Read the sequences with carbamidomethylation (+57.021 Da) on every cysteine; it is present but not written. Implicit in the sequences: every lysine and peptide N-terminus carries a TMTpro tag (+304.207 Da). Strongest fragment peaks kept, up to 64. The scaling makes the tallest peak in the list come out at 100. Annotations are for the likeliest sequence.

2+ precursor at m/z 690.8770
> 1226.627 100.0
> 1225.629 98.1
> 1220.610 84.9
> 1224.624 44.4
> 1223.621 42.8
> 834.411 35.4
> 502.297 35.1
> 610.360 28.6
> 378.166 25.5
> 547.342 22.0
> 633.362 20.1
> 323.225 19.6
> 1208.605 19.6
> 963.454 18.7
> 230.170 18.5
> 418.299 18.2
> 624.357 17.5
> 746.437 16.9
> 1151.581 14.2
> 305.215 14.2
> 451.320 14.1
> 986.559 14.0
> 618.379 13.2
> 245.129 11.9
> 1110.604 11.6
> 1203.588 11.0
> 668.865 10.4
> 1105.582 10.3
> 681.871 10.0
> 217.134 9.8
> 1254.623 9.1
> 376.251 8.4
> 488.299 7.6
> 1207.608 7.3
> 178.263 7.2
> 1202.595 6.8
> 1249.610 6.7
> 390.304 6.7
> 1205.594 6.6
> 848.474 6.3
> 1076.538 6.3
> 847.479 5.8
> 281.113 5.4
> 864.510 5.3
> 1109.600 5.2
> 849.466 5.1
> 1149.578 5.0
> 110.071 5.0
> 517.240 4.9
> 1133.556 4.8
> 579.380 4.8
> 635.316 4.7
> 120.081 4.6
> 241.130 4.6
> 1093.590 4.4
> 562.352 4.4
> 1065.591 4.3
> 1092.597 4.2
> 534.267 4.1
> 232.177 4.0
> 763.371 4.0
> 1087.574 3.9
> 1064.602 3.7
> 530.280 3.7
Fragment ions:
- 834.411: y7
- 502.297: b6^2
- 378.166: y3
- 547.342: b2
- 963.454: y8
- 418.299: b1
- 624.357: b8^2
- 746.437: b4
- 305.215: cleaved tag
- 986.559: b6-NH3
- 618.379: b3
- 681.871: precursor-H2O^2
- 390.304: a1
- 847.479: b5
- 281.113: y2
- 517.240: y4-NH3
- 635.316: y5
- 120.081: immonium F
- 534.267: y4
- 763.371: y6
Suggested sequence: LEAQTRPFD (0.99)
Modifications: only the fixed ones
Chemical formula: C55[13C]7H98N14[15N]2O19
Mass error: +1.8 ppm
Cleavages seen: 8 of 8
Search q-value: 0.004
Order not shown by the fragments: none

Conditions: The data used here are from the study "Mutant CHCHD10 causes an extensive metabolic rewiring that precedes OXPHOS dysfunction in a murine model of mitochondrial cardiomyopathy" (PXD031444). Sample species: Mus musculus. Recorded for this sample: material: heart. Digestion was done with trypsin. The fragmentation method was HCD, and the measurements were made on Orbitrap Fusion Lumos.